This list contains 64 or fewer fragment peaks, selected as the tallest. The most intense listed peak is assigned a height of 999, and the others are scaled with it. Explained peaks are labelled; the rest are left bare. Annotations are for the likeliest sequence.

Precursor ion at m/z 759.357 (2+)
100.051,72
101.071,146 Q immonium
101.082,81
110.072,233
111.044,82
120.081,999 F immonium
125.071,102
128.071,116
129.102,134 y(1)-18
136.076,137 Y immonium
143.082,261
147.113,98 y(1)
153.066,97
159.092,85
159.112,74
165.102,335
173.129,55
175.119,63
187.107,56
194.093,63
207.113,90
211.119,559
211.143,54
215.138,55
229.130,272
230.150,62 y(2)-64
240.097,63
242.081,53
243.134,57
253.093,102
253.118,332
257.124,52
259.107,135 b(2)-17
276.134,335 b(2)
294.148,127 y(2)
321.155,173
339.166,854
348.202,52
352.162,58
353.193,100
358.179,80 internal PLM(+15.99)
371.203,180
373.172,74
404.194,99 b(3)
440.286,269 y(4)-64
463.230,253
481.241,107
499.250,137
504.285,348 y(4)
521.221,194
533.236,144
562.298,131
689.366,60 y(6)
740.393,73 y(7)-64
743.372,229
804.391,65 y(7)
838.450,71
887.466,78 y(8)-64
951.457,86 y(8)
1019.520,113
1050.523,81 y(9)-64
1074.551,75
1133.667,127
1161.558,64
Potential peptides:
- FQQYFDNAPLM(+15.99)K | 99%
Modifications: oxidation on M11 | Chemical formula: C70H100N16O20S | Theoretical neutral mass: 1516.7021 Da | Share of listed intensity explained: 34% | Cleavages seen: 8 of 11 | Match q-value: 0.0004 | Species: Drosophila melanogaster | Measured neutral mass: 1516.699 Da

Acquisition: This sample is of Drosophila melanogaster origin. Peptides were generated by digestion with trypsin. Acquisition details: instrument Q Exactive, fragmentation HCD.